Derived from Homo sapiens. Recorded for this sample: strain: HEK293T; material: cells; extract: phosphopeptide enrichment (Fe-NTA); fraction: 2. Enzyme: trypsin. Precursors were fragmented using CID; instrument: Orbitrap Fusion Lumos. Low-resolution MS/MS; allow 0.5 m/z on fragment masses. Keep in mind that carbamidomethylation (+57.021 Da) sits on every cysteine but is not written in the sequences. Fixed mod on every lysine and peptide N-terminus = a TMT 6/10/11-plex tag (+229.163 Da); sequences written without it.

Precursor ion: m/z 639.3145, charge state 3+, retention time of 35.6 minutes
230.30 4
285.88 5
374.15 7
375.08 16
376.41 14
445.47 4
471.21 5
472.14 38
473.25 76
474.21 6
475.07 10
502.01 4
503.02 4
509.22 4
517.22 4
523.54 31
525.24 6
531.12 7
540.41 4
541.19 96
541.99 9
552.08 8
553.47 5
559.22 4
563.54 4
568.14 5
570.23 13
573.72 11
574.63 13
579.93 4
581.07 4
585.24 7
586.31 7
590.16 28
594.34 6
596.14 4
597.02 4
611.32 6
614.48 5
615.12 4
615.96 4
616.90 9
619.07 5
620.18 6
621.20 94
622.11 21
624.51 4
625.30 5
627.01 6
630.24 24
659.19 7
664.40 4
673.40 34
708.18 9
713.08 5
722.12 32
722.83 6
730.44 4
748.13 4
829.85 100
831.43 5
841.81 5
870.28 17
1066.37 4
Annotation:
473.25	y2
673.40	b7-98^2+
722.12	b7^2+ or b8-98^2+
376.41	y1
574.63	y7^2+
570.23	y3
616.90	b5^2+
474.21	y2 M+1
568.14	b5-98^2+
Candidate sequences:
1) T[Phospho]KS[Phospho]S[Phospho]MLPPK (strong)
Mods: phosphorylation on T1, phosphorylation on S3 and phosphorylation on S4 | Precursor mass error: -4.4 ppm | Bond coverage: 5 of 8 | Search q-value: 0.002 | From protein: Uncharacterized protein FAM120AOS (FAM120AOS, Q5T036) | Protein positions: 172-180 | Protein's organism: Homo sapiens | Residues the ladder does not order: T1-K2, S3-M5